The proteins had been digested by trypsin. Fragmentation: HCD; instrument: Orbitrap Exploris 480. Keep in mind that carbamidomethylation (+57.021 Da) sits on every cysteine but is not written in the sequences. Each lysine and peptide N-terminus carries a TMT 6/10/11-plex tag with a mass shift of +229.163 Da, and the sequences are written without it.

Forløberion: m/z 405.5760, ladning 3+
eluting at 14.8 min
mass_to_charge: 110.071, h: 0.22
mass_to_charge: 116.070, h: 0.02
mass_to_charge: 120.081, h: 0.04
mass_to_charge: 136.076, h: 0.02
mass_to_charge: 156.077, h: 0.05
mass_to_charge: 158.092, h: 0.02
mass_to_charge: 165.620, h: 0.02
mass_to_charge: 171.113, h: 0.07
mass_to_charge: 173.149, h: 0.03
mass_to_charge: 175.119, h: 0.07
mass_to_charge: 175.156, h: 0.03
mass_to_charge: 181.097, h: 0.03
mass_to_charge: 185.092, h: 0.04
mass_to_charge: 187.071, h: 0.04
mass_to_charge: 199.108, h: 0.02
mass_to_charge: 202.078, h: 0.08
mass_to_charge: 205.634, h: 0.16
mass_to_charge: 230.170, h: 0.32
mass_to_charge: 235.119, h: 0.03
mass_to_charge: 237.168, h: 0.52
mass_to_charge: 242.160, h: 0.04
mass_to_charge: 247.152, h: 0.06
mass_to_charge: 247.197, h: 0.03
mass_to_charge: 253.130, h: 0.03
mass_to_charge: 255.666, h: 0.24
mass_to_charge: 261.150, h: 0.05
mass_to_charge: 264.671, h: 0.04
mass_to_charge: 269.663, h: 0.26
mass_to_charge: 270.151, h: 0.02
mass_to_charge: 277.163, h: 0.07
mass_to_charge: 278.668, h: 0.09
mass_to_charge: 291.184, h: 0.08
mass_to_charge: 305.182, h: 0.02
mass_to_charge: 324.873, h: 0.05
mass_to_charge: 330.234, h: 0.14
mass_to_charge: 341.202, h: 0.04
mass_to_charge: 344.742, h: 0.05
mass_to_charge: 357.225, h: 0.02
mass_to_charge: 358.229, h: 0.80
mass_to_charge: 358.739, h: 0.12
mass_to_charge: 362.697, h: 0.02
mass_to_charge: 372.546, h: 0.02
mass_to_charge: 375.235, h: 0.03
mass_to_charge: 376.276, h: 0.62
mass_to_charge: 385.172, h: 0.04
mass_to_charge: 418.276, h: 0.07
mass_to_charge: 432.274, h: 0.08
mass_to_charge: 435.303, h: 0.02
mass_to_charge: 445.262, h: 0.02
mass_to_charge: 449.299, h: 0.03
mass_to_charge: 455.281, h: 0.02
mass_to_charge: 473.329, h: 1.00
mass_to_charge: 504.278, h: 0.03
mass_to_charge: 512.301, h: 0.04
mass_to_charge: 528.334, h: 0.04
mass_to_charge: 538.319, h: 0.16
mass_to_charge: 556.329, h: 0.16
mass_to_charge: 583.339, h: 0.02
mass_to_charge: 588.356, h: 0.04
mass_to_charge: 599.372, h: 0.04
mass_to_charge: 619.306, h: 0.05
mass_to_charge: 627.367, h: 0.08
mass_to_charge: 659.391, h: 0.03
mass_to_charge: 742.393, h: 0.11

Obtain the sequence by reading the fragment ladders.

At charge 3+, a precursor m/z of 405.5760 gives a neutral mass of 1213.706 Da.

y series read C-terminus first; origin at water plus a proton (19.018):
y1 376.276: +357.258 = K(+229.16)
y2 473.329: +97.053 = P
y3 588.356: +115.027 = D
y4 659.391: +71.035 = A
From the final y ion to the full peptide (MH+): 555.32 = an open gap

b series, N-terminal end first, starting from the mass of a proton (1.007):
b1 358.229: +357.222 = Q with the terminal +229.16
b2 455.281: +97.052 = P
b3 556.329: +101.048 = T
b4 627.367: +71.038 = A
b5 742.393: +115.026 = D
Last b ion to whole peptide (MH+, less water): 454.31 = possibly K(+229.16) + P (order not shown)

The matching peptide is QPTADPK; 1213.707 Da is its calculated mass.

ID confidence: 99%
Ions assigned: y1 at 376.276, y2 at 473.329, y2++ at 237.168, y3 at 588.356, y4 at 659.391, b1 at 358.229, b2 at 455.281, b3 at 556.329, b4 at 627.367, b5 at 742.393, b3-H2O at 538.319, a1 at 330.234, a3 at 528.334, a4 at 599.372, int(PT-CO) at 171.113, int(PT-H2O) at 181.097, int(AD) at 187.071, int(PT) at 199.108, int(PTAD) at 385.172, tag ion at 230.170